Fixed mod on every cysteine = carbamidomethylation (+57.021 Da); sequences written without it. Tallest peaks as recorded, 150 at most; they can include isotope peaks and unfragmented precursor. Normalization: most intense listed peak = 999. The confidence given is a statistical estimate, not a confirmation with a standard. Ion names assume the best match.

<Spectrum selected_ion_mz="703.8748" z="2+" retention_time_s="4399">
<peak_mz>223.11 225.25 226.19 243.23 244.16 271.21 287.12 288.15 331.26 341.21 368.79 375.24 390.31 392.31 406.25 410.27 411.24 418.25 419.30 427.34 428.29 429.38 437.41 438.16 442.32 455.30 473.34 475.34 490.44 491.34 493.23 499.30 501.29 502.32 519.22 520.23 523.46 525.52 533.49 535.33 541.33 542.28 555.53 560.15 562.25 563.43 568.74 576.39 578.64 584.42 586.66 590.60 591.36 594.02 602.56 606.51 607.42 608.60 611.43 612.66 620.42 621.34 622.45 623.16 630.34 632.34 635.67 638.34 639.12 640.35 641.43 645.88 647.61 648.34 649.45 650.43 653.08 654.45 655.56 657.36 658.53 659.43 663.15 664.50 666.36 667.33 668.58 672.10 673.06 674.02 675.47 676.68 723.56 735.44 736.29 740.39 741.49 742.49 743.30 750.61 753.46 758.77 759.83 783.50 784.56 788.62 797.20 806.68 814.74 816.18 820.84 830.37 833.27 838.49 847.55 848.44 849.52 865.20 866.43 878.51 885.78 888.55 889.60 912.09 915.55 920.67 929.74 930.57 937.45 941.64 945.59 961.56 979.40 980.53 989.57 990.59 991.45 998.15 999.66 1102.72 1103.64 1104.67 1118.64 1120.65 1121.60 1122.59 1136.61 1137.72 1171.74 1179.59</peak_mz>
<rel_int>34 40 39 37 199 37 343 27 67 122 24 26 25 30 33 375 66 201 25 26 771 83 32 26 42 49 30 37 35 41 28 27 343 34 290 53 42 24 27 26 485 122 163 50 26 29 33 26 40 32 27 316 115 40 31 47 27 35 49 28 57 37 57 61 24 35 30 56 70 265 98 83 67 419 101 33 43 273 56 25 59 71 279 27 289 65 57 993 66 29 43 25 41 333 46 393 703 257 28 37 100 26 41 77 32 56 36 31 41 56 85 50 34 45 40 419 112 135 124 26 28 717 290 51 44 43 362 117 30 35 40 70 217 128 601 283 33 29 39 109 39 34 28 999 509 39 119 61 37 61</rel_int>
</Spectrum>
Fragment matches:
| m/z | ion |
|---|---|
| 244.16 | y2 +PK |
| 331.26 | y3 +S |
| 428.29 | y4 +P |
| 541.33 | y5 +I |
| 654.45 | y6 +I |
| 741.49 | y7 +S |
| 888.55 | y8 +F |
| 989.57 | y9 +T |
| 1120.65 | y10 +M |
| 287.12 | b2 +(ac)-IM |
| 418.25 | b3 +M |
| 519.22 | b4 +T |
| 666.36 | b5 +F |
| 753.46 | b6 +S |
| 979.40 | b8 +II |
| 410.27 | y4-H2O |
| 1102.72 | y10-H2O |
| 501.29 | b4-H2O |
| 648.34 | b5-H2O |
| 848.44 | b7-H2O |
| 961.56 | b8-H2O |
| 390.31 | a3 |
| 638.34 | a5 |
| 419.30 | b3 M+1 |
| 429.38 | y4 M+1 |
| 502.32 | b4-H2O M+1 |
| 520.23 | b4 M+1 |
| 542.28 | y5 M+1 |
| 649.45 | b5-H2O M+1 |
| 655.56 | y6 M+1 |
| 667.33 | b5 M+1 |
| 742.49 | y7 M+1 |
| 849.52 | b7-H2O M+1 |
| 889.60 | y8 M+1 |
| 980.53 | b8 M+1 |
| 990.59 | y9 M+1 |
| 1121.60 | y10 M+1 |
Putative IDs:
1) (ac)-IMMTFSIIPSPK [0.75]
2) something else [0.25]
Observed mass: 1405.735 Da

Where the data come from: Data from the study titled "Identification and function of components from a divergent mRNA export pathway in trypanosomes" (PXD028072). Origin (species): Trypanosoma cruzi Dm28c. The study looks for protein interactors of the mRNA export factors TcSub2 and TceIF4AIII in Trypanosoma cruzi, to find new parts of the trypanosome mRNA maturation and export machinery. Each bait purification is paired with a wild-type control purification. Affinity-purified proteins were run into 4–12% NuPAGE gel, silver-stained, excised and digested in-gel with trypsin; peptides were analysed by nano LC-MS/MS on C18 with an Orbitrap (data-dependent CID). Sample details: strain: Dm28c; genotype: wild type. Cleavage enzyme: trypsin. Instrument for these spectra: LTQ Orbitrap XL ETD. Expect fragment mass errors of up to 0.5 m/z.